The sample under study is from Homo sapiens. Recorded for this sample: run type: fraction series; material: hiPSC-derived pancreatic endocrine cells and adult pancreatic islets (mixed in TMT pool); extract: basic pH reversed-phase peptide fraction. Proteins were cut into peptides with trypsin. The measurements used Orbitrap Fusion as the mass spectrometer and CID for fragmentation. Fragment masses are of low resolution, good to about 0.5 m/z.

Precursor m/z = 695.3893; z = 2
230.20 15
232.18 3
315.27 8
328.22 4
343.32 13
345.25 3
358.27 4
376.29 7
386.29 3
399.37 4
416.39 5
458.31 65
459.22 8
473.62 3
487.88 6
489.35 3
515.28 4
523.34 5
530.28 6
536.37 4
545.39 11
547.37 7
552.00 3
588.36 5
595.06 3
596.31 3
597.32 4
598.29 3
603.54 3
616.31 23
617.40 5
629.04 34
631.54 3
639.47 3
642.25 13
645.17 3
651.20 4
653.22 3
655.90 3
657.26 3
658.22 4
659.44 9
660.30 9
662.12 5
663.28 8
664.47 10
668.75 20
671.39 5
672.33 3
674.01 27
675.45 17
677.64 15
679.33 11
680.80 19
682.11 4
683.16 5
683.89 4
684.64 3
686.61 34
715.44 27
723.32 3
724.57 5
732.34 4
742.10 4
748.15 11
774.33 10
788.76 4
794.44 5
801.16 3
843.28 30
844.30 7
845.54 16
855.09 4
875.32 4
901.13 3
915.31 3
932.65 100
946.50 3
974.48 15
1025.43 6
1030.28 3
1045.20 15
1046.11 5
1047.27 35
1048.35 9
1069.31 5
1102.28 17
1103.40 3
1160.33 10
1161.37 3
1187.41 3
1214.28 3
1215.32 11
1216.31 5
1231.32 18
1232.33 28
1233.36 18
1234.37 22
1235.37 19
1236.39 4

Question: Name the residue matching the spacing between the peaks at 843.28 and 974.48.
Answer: Observed 131.20, residue mass 131.04, matched to methionine (M).

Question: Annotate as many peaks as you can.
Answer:
y9 932.65
b2 458.31
y10 1047.27
precursor-H2O++ 686.61
b6 843.28
b5 715.44
b4 616.31
y6 675.45
y8 845.54
b7 974.48
b1 343.32
b3 545.39
y7 774.33
y10 isotope 1048.35
b2 isotope 459.22
a1 315.27
b6 isotope 844.30
y5 547.37
y5-NH3 530.28
a4 588.36
b4 isotope 617.40
y4 416.39
y3-NH3 328.22
y3 345.25

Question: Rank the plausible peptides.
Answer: (+229.16)-LDSAVQMAGLR
ID confidence: near certain
Alternatives: none close

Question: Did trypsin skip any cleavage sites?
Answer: The peptide contains none.

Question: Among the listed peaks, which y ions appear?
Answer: y3, y4, y5, y6, y7, y8, y9 and y10.

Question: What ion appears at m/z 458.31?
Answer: What appears at m/z 458.31 is b2, namely the first 2 residues (LD), charge 1+.